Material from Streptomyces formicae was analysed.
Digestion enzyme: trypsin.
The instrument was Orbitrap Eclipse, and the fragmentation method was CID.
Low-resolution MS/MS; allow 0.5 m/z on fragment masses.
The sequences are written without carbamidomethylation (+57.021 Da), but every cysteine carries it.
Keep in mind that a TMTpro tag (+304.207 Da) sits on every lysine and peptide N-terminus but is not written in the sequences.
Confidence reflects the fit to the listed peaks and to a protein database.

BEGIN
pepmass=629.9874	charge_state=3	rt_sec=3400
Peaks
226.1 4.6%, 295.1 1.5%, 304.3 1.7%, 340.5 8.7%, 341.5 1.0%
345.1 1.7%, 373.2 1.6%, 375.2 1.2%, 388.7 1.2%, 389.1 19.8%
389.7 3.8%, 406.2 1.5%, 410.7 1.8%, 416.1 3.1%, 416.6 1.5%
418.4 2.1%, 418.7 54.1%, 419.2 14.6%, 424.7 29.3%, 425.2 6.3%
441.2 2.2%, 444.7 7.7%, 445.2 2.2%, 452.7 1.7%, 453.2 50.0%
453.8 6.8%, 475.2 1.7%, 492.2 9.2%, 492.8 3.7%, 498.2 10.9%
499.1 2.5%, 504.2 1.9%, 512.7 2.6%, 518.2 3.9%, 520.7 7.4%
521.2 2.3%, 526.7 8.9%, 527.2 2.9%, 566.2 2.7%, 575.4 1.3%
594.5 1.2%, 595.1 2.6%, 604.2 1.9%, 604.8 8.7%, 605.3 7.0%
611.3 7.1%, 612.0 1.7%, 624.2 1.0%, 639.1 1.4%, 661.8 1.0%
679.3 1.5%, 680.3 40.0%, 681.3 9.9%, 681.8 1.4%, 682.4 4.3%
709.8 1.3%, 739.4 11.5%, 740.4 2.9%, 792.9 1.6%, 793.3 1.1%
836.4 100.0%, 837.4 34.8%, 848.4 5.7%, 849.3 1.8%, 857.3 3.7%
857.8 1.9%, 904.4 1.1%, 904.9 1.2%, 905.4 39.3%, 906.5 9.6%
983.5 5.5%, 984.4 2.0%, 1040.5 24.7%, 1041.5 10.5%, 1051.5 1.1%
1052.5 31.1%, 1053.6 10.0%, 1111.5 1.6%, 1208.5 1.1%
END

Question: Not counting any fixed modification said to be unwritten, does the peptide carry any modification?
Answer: No, none.

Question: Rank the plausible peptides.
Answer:
1) TCNPAGFPGALGHER	high

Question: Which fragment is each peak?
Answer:
y(3)+: 441.2
y(4)+: 498.2
y(5)+: 611.3
y(7)+: 739.4
y(8)+: 836.4
y(8)++: 418.7
y(9)+: 983.5
y(9)++: 492.2
y(10)+: 1040.5
y(10)++: 520.7
y(12)++: 604.8
b(2)+: 566.2
b(3)+: 680.3
b(4)++: 389.1
b(5)+: 848.4
b(5)++: 424.7
b(6)+: 905.4
b(6)++: 453.2
b(7)+: 1052.5
b(7)++: 526.7
b(14)++: 857.3
y(4)+ M+1: 499.1
b(3)+ M+1: 681.3
y(7)+ M+1: 740.4
y(8)+ M+1: 837.4
b(5)+ M+1: 849.3
b(6)+ M+1: 906.5
y(9)+ M+1: 984.4
y(10)+ M+1: 1041.5
b(7)+ M+1: 1053.6

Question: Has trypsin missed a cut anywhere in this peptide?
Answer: Zero.

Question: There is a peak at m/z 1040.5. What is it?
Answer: m/z 1040.5 is y(10)+: the last 10 residues (GFPGALGHER), charge 1+.